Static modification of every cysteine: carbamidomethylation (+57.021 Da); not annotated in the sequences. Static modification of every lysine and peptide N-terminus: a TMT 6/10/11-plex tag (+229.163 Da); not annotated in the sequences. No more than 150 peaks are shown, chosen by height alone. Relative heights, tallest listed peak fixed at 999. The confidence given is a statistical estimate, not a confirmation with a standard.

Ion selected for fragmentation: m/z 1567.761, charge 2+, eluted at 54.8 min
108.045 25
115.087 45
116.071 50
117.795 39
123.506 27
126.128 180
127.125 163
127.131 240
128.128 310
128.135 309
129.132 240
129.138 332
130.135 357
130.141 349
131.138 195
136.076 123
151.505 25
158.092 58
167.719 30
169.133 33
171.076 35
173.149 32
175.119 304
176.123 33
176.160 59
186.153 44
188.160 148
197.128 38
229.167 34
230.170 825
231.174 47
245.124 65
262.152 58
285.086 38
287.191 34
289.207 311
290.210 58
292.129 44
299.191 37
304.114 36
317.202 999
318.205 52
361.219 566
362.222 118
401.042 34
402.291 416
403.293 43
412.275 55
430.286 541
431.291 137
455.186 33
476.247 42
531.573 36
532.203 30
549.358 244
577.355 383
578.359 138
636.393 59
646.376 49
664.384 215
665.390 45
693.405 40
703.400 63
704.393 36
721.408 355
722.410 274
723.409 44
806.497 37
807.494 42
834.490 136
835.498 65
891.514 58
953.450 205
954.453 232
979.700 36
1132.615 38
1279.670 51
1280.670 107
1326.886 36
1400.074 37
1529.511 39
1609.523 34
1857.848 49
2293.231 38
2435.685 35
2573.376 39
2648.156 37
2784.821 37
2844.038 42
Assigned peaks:
175.12 y1 +R
262.15 y2 +S
361.22 y3 +V
476.25 y4 +D
953.45 y7 +YQW
317.20 b1 +S
430.29 b2 +I
577.36 b3 +F
664.38 b4 +S
721.41 b5 +G
834.49 b6 +I
891.51 b7 +G
1279.67 b11
158.09 y1-17
245.12 y2-17
412.28 b2-18
646.38 b4-18
703.40 b5-18
1132.62 b10-18
289.21 a1
402.29 a2
549.36 a3
636.39 a4
806.50 a6
169.13 int. PV-28
197.13 int. PV
292.13 int. YQ
304.11 int. TSD
136.08 Y immonium
230.17 cleaved tag
126.13 reporter ion
127.13 reporter ion
127.13 reporter ion
128.13 reporter ion
128.14 reporter ion
129.13 reporter ion
129.14 reporter ion
130.14 reporter ion
130.14 reporter ion
131.14 reporter ion
176.12 y1 M+1
231.17 cleaved tag M+1
290.21 a1 M+1
318.21 b1 M+1
362.22 y3 M+1
403.29 a2 M+1
431.29 b2 M+1
578.36 b3 M+1
665.39 b4 M+1
722.41 b5 M+1
723.41 b5 M+2
835.50 b6 M+1
954.45 y7 M+1
First choice: SIFSGIGSTAEPVSQSTTSDYQWDVSR
Match probability: 99%
Theoretical neutral mass: 3133.5043 Da
Share of listed intensity explained: 87%
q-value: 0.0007
Protein's organism: Mus musculus
Measured neutral mass: 3133.507 Da

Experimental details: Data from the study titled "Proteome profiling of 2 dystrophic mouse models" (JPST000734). This sample is of Mus musculus origin. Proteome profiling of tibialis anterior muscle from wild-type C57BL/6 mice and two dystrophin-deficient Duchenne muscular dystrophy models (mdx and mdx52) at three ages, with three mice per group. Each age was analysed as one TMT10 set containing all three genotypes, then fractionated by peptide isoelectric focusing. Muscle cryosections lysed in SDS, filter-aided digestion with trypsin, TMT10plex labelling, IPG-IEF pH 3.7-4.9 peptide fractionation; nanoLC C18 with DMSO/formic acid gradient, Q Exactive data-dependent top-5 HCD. Recorded for this sample: strain: C57BL/6 background; material: tibialis anterior muscle; health: mixed: healthy and Duchenne muscular dystrophy models; time: 80 weeks of age; multiplexed genotypes: wild type, mdx, mdx52 (3 mice each); fraction: IEF fraction 17. Cleaved with trypsin. Recorded with HCD fragmentation (instrument: Q Exactive).